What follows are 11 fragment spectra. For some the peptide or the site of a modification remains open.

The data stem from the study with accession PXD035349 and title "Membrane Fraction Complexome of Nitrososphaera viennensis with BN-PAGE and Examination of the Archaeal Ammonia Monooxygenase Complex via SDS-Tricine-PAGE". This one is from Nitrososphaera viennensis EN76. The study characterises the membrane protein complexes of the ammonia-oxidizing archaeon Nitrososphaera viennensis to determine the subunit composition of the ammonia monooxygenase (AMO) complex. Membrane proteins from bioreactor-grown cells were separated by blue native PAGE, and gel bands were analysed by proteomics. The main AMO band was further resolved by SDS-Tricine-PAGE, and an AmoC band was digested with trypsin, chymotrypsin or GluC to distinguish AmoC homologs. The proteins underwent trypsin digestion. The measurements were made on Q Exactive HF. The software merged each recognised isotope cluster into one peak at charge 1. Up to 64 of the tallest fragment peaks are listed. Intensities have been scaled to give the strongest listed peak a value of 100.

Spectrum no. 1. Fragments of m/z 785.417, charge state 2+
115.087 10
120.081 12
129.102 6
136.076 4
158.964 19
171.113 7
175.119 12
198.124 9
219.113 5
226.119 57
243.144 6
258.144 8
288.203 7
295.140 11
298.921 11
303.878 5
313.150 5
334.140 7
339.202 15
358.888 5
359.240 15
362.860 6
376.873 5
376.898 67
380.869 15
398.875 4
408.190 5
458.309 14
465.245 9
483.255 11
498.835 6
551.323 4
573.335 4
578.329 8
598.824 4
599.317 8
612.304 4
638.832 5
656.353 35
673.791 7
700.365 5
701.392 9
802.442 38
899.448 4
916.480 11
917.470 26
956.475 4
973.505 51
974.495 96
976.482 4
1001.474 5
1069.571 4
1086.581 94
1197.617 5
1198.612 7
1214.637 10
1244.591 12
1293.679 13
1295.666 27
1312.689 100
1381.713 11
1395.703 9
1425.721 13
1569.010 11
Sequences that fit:
1. LGSPQLGN(+0.98)TQDVALR (medium)
2. LGSPQLGNTQDVALR as its M+1 isotope (very low)
Either deamidation, or the instrument picked a heavier isotope.
Identified fragments under the best match:
ion	m/z
b_2	171.113
y_1	175.119
internal PQ-CO	198.124
internal PQ	226.119
b_3	258.144
y_2	288.203
internal SPQ-H2O	295.140
internal SPQ	313.150
internal PQL	339.202
y_3	359.240
y_4	458.309
b_5-H2O	465.245
b_5	483.255
y_5	573.335
b_6-H2O	578.329
y_11-H2O++	599.317
y_13++	700.365
y_6	701.392
y_7	802.442
y_8	917.470
y_9-H2O	956.475
y_9	974.495
y_10-H2O	1069.571
y_11-H2O	1197.617
y_11-NH3	1198.612
y_12-NH3	1295.666
y_12	1312.689
y_13-H2O	1381.713
b_14	1395.703

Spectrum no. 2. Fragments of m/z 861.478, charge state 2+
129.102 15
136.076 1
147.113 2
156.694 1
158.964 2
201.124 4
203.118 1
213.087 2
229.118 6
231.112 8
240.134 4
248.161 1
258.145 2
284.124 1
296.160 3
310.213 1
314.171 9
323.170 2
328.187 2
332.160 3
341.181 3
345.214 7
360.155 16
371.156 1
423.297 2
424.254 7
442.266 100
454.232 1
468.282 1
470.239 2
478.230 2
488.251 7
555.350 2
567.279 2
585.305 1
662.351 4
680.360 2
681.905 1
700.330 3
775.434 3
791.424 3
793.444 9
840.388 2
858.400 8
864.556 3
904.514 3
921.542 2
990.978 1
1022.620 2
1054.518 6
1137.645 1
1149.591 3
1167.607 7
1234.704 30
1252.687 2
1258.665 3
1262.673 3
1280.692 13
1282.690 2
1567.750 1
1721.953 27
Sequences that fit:
1. (+26.02)-FGEKPDGTPVLIPPTK (medium)
Identified fragments:
ion	m/z
y_1-H2O	129.102
y_1	147.113
a_2	203.118
internal PD	213.087
b_2	231.112
internal EK-H2O	240.134
y_2	248.161
internal EK	258.145
internal PPT	296.160
internal PVL	310.213
y_3-NH3	328.187
a_3	332.160
internal KPD	341.181
y_3	345.214
b_3	360.155
internal PDGT	371.156
internal PVLI	423.297
y_4-H2O	424.254
y_4	442.266
b_4-H2O	470.239
b_9++	478.230
b_4	488.251
y_5	555.350
internal PDGTPV	567.279
b_5	585.305
y_13++	681.905
b_6	700.330
b_8-H2O	840.388
b_8	858.400
y_8	864.556
y_10	1022.620
b_10	1054.518
y_11	1137.645
b_11-H2O	1149.591
b_11	1167.607
y_12	1234.704
a_12	1252.687
b_12-H2O	1262.673
b_12	1280.692
precursor	1721.953

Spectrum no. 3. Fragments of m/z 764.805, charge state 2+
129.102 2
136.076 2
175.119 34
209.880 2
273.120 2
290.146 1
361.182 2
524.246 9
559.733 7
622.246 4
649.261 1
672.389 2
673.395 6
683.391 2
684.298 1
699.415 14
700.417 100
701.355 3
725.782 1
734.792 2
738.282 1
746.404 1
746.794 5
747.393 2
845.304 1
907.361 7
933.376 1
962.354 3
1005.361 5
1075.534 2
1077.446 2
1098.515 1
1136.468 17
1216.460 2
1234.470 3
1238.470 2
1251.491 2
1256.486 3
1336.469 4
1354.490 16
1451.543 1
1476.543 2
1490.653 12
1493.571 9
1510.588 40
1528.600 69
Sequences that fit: no reliable match

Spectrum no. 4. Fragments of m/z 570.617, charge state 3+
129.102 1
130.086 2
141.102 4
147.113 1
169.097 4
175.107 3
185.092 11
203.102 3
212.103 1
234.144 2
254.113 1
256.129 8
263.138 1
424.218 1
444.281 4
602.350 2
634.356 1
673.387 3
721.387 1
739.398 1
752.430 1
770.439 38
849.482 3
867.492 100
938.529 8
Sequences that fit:
1. (+26.02)-YTDQADASGNKVTVSK (very low)
Identified fragments:
ion	m/z
y_1-H2O	129.102
y_1-NH3	130.086
y_1	147.113
y_2	234.144
a_2	263.138

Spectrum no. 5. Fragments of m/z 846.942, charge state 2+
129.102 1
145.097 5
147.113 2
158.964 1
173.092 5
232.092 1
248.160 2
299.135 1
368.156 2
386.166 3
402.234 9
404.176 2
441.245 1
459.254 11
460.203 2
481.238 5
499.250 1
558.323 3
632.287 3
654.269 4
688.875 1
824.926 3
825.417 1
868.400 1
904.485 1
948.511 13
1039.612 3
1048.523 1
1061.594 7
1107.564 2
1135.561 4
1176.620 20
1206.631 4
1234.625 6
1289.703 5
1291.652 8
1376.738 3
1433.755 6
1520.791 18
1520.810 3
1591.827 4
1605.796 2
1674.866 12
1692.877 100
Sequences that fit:
1. TASGSIDITPAVVGPGTK and a sodium ion in place of a proton (+21.982 Da), position not fixed by the fragments (fairly high)
Identified fragments:
ion	m/z
y_1-H2O	129.102
a_2	145.097
y_1	147.113
b_2	173.092
internal SGS	232.092
y_2	248.160
b_4-H2O	299.135
b_5-H2O	386.166
y_4	402.234
b_5	404.176
y_5-H2O	441.245
y_5	459.254
b_6-H2O	499.250
y_6	558.323
b_7	654.269
y_14++	688.875
b_9	868.400
y_11	1039.612
a_12	1107.564
b_12	1135.561
y_12	1176.620
a_13	1206.631
b_13	1234.625
y_13	1289.703
b_14	1291.652
y_14	1376.738
y_15	1433.755
y_16	1520.791
y_17	1591.827
precursor	1692.877

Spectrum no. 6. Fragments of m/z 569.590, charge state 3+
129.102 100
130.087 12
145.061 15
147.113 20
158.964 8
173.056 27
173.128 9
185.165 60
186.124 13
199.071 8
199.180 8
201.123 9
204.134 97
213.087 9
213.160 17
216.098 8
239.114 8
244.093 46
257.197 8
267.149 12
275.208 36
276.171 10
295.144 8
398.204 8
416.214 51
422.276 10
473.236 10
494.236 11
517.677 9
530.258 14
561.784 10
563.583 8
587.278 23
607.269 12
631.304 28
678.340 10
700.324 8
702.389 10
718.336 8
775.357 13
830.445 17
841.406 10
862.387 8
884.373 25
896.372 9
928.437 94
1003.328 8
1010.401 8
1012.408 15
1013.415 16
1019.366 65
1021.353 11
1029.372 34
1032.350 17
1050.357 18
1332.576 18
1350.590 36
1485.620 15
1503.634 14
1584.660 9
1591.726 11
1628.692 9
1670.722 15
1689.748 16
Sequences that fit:
1. DGALHTVESGSGGTPDGK with a sodium ion in place of a proton (+21.982 Da); the site is not settled (fairly high)
Identified fragments:
ion	m/z
y_1-H2O	129.102
y_1-NH3	130.087
a_2	145.061
y_1	147.113
b_2	173.056
y_2-H2O	186.124
y_2	204.134
a_3	216.098
b_3	244.093
y_4-H2O	398.204
y_4	416.214
b_5	494.236
precursor-H2O+++	563.583
y_13++	607.269
y_7	631.304
y_8-H2O	700.324
y_8	718.336
y_9	775.357
y_10	862.387
y_11	1013.415
y_14-H2O	1332.576
y_14	1350.590
b_16-H2O	1485.620
b_16	1503.634
y_17	1591.726

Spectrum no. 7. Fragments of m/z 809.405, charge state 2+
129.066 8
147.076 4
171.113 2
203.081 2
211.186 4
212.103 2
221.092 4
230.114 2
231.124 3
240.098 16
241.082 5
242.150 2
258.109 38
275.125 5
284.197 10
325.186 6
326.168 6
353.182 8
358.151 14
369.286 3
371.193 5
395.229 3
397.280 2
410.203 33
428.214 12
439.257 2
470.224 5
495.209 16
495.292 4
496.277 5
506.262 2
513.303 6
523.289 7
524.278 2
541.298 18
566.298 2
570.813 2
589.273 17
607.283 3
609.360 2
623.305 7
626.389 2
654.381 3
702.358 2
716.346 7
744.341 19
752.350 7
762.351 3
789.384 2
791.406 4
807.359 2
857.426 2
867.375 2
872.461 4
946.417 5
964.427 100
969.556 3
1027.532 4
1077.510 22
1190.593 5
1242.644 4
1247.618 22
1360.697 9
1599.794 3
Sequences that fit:
1. EQIGLIPDEKHHW(+15.99) (medium)
Identified fragments:
ion	m/z
internal IG	171.113
y_1-H2O	203.081
y_1	221.092
a_2	230.114
b_2-H2O	240.098
b_2-NH3	241.082
internal QI	242.150
b_2	258.109
internal HH	275.125
internal IGL	284.197
b_3-H2O	353.182
y_2	358.151
b_3	371.193
internal IGLI	397.280
b_4-H2O	410.203
b_4	428.214
internal LIPD	439.257
internal PDEK	470.224
y_3	495.209
a_5	513.303
b_5-H2O	523.289
b_5	541.298
internal PDEKH	607.283
y_4	623.305
a_6	626.389
b_6	654.381
internal PDEKHH	744.341
y_5	752.350
y_6	867.375
y_7-H2O	946.417
y_7	964.427
y_8	1077.510
y_9	1190.593
b_11-H2O	1242.644
y_10	1247.618
y_11	1360.697

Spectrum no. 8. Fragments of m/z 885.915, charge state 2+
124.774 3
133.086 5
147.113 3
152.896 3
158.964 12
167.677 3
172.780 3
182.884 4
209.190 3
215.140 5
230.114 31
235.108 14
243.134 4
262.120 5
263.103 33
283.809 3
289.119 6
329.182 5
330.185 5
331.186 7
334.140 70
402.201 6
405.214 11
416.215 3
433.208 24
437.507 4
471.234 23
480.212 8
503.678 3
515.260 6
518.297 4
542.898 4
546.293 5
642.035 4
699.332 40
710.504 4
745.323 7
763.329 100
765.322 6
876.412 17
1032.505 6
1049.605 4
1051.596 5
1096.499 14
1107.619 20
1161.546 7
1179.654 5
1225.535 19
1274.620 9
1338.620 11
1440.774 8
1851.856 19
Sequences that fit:
1. N(+0.98)FAVIEGYIPADM(+15.99)EGK (high)
Identified fragments:
ion	m/z
y_1	147.113
internal IE-CO	215.140
a_2	235.108
internal IE	243.134
b_2	263.103
b_3	334.140
a_4	405.214
y_4-CH4SO	416.215
b_4	433.208
y_4	480.212
a_5	518.297
b_5	546.293
y_7-CH4SO	699.332
y_7-H2O	745.323
y_7	763.329
y_8	876.412
y_10-CH4SO	1032.505
y_10	1096.499
y_11-CH4SO	1161.546
y_11	1225.535
y_12-CH4SO	1274.620
y_12	1338.620

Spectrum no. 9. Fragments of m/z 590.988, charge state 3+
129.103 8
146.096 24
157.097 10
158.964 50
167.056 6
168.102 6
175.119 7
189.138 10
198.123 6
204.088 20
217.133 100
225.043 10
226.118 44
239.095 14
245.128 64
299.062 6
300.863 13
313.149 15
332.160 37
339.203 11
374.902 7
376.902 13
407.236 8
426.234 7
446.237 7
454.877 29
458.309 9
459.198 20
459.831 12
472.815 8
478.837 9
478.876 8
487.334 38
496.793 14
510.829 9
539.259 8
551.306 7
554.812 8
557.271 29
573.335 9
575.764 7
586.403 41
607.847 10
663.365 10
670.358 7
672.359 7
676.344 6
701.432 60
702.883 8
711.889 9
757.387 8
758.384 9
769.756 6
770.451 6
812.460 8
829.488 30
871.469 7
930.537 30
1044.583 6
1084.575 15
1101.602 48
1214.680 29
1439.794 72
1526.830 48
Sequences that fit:
1. (+26.02)-FASPQLGNTQDVALRK (fairly high)
Identified fragments:
ion	m/z
y_1-H2O	129.103
a_1	146.096
internal PQ-CO	198.123
a_2	217.133
internal PQ	226.118
b_2	245.128
internal SPQ	313.149
b_3	332.160
internal PQL	339.203
internal SPQL	426.234
y_4	487.334
b_5-H2O	539.259
y_10++	551.306
b_5	557.271
y_5	586.403
y_11++	607.847
y_12-NH3++	663.365
b_6	670.358
y_6	701.432
y_13-NH3++	711.889
y_7-NH3	812.460
y_7	829.488
y_8	930.537
y_9	1044.583
y_10-NH3	1084.575
y_10	1101.602
y_11	1214.680
y_13	1439.794
y_14	1526.830

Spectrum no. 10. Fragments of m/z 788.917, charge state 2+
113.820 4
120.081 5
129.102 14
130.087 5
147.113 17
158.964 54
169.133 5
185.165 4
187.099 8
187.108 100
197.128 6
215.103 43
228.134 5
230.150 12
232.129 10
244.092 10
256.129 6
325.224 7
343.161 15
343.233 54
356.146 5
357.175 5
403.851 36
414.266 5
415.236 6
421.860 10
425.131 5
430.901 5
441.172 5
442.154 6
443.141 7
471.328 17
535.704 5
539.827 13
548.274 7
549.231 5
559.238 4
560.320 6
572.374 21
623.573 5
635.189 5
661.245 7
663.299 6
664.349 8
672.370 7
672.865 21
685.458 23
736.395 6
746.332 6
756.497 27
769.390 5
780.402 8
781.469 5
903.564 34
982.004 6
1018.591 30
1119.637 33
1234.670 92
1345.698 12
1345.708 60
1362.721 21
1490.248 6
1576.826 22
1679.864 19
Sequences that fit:
1. DVQN(+0.98)TDFALTKPVK (high)
Identified fragments:
ion	m/z
immonium F	120.081
y_1-H2O	129.102
y_1-NH3	130.087
y_1	147.113
internal PV-CO	169.133
a_2	187.108
internal PV	197.128
b_2	215.103
internal VQ	228.134
internal TK	230.150
internal QN(+0.98)	244.092
y_3-H2O	325.224
b_3	343.161
y_3	343.233
y_4	471.328
b_5	559.238
y_10++	560.320
y_5	572.374
y_12-H2O++	672.865
y_6	685.458
y_7	756.497
precursor-NH3++	780.402
y_8	903.564
y_9	1018.591
y_10	1119.637
y_11	1234.670
y_12-NH3	1345.698
y_12	1362.721
precursor	1576.826

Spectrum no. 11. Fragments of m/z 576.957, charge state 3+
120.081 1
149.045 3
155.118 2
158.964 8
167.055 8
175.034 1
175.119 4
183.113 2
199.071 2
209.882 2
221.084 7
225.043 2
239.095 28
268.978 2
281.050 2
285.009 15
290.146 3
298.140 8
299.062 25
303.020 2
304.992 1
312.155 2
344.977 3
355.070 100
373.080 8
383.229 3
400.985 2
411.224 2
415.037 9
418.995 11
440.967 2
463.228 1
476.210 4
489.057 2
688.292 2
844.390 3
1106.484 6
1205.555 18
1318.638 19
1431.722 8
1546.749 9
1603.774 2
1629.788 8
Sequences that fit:
1. (+26.02)-VGDIIVFDRPDGEDR (fairly high)
Identified fragments:
ion	m/z
immonium F	120.081
a_2	155.118
y_1	175.119
b_2	183.113
y_2	290.146
b_3	298.140
a_4	383.229
b_4	411.224
y_4	476.210
y_6	688.292
y_7	844.390
y_9	1106.484
y_10	1205.555
y_11	1318.638
y_12	1431.722
y_13	1546.749
y_14	1603.774